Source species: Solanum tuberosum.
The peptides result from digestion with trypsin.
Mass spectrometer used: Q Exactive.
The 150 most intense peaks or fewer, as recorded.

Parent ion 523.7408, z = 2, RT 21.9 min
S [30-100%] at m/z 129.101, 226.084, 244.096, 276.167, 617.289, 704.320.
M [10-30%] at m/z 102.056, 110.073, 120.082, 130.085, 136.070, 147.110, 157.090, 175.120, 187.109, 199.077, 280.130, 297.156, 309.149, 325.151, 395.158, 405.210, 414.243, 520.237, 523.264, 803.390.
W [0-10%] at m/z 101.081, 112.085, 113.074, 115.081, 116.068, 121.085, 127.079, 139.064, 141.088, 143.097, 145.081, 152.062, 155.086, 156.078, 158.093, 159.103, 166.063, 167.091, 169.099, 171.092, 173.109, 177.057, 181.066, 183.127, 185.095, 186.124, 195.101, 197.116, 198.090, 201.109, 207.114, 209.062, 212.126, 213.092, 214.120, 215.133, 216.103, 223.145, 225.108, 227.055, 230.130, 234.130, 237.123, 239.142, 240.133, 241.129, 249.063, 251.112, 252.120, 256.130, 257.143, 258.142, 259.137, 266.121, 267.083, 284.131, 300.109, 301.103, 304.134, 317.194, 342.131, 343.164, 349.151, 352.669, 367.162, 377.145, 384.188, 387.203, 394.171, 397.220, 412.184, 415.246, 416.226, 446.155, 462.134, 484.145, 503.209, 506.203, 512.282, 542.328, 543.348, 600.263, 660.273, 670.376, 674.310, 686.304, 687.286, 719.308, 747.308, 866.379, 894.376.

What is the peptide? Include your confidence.
ENVSPDETR
Estimated confidence: confident, 99%
Lower-ranked matches: none close

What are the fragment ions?
a1 (102.06) | internal VS-H2O (169.10) | y1 (175.12) | internal NV-CO (186.12) | internal VS (187.11) | internal NV (214.12) | b2-H2O (226.08) | b2 (244.10) | y2-NH3 (259.14) | y2 (276.17) | y5 2+ (309.15) | b3-H2O (325.15) | internal PDE (342.13) | b3 (343.16) | y6 2+ (352.67) | y3-H2O (387.20) | y3 (405.21) | b4-H2O (412.18) | y4-NH3 (503.21) | y4 (520.24) | y5-NH3 (600.26) | y5 (617.29) | y6-H2O (686.30) | y6-NH3 (687.29) | y6 (704.32) | y7 (803.39)

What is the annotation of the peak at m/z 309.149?
The ion y5 2+ gives the peak at m/z 309.149; it corresponds to the last 5 residues (PDETR), charge 2+.

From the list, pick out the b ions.
b2 and b3.